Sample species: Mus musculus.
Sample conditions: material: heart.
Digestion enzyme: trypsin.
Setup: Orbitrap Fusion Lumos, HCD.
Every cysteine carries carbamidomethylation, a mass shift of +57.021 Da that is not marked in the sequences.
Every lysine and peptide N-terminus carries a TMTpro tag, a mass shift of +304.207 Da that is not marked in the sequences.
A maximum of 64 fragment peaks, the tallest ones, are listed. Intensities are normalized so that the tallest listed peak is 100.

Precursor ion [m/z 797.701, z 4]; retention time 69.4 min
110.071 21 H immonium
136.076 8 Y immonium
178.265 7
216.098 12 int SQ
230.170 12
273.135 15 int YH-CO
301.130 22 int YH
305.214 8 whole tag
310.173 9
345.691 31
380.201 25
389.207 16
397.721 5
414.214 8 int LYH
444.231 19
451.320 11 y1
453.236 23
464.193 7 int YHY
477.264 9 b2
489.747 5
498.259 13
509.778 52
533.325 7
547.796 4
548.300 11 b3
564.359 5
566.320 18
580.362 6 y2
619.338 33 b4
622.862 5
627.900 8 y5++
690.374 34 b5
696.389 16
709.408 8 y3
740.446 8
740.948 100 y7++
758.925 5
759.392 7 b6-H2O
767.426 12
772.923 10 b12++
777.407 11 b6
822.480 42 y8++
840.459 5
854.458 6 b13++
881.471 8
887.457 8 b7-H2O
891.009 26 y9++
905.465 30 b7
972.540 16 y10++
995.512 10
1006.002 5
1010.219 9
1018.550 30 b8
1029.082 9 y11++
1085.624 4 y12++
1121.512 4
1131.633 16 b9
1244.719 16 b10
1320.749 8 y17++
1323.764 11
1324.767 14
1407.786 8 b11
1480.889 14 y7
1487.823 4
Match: GDAAASQLILYHYPELKEEK, firm
Elemental formula: C127[13C]21H234N28[15N]6O42; Backbone bonds with an ion: 16 of 19; Neutral mass: 3186.775 Da